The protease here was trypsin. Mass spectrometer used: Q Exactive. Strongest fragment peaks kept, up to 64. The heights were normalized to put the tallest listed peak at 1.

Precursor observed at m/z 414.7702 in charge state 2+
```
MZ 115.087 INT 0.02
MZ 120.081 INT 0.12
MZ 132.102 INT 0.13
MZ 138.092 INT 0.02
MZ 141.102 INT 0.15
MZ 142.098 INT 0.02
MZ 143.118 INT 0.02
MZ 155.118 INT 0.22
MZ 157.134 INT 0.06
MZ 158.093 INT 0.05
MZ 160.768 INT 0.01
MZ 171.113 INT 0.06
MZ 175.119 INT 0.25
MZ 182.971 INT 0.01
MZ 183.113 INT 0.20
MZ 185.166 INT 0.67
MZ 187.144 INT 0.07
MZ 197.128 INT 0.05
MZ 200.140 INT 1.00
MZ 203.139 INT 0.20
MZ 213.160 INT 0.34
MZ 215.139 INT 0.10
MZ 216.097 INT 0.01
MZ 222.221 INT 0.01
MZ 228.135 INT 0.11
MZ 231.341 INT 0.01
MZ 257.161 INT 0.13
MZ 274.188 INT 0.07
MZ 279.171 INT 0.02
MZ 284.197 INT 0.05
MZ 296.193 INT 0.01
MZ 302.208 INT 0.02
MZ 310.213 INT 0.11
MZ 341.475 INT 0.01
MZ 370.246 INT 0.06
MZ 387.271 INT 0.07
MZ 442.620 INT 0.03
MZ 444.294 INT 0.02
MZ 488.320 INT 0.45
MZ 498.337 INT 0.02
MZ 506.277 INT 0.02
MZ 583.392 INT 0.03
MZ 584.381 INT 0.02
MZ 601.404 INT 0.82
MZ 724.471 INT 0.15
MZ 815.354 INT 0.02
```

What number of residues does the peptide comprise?
Peptide length = 7 residues.

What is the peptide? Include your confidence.
NIITLVR, probability 99%

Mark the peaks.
[(158.093, "y1-NH3"), (175.119, "y1"), (185.166, "internal-LV-CO"), (187.144, "internal-IT-CO"), (197.128, "internal-IT-H2O"), (200.140, "a2"), (213.160, "internal-LV"), (215.139, "internal-IT"), (228.135, "b2"), (257.161, "y2-NH3"), (274.188, "y2"), (370.246, "y3-NH3"), (387.271, "y3"), (488.320, "y4"), (583.392, "y5-H2O"), (584.381, "y5-NH3"), (601.404, "y5")]

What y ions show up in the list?
y1, y2, y3, y4 and y5.

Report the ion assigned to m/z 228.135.
The peak at m/z 228.135 is b2: the first 2 residues (NI), charge 1+.

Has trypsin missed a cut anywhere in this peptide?
No site was missed.